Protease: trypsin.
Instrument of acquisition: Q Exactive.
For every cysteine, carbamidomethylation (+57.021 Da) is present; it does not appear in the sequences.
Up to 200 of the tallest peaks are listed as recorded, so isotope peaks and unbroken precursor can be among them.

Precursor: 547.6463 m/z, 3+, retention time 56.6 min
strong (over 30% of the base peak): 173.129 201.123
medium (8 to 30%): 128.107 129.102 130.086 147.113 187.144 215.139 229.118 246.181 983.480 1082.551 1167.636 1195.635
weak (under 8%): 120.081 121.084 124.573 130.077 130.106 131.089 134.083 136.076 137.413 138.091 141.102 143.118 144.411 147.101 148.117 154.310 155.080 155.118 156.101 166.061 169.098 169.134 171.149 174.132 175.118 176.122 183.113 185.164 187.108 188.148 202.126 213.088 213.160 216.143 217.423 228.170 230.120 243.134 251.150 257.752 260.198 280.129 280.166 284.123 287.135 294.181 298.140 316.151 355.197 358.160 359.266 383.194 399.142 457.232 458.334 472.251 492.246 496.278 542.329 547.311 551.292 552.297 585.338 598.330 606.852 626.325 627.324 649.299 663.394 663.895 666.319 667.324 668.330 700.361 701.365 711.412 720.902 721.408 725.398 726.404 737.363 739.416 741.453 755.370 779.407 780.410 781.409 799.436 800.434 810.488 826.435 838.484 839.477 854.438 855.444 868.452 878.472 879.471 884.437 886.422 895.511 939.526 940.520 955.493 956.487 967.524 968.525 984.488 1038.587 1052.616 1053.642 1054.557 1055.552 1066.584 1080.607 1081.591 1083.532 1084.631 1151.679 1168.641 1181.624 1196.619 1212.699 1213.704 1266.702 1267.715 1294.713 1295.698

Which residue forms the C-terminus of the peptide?
Lysine, symbol K.

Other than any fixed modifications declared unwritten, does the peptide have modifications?
No, there is none to report.

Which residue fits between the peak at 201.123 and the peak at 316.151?
That is a gap of 115.028, so it matches aspartate (D) (residue mass 115.027).

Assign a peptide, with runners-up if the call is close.
1. TVDLEVSRPGEVIVK | high, 99%

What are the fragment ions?
173.129,a2
201.123,b2
129.102,y1-H2O
147.113,y1
130.086,y1-NH3
246.181,y2
215.139,internal LE-CO
229.118,internal DL
316.151,b3
174.132,a2 isotope
358.160,internal DLE
1054.557,b10
185.164,internal VI-CO
720.902,y13++
383.194,internal PGEV
741.453,y7
359.266,y3
721.408,y13++ isotope
663.394,y12++
542.329,y10++
216.143,internal LE-CO isotope
606.852,y11++
228.170,y2-H2O
1212.699,y11
284.123,internal PGE
213.160,internal VI
1213.704,y11 isotope
1055.552,b10 isotope
457.232,internal VDLE
243.134,internal LE
183.113,b2-H2O
458.334,y4
130.106,y1-H2O isotope
496.278,internal PGEVI
298.140,b3-H2O
472.251,internal EVSR
169.098,internal VS-H2O
187.108,internal VS
663.895,y12++ isotope
148.117,y1 isotope
202.126,b2 isotope
230.120,internal DL isotope
131.089,y1-NH3 isotope

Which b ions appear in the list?
b2, b3 and b10.

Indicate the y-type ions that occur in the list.
y1, y2, y3, y4, y7, y10, y11, y12 and y13.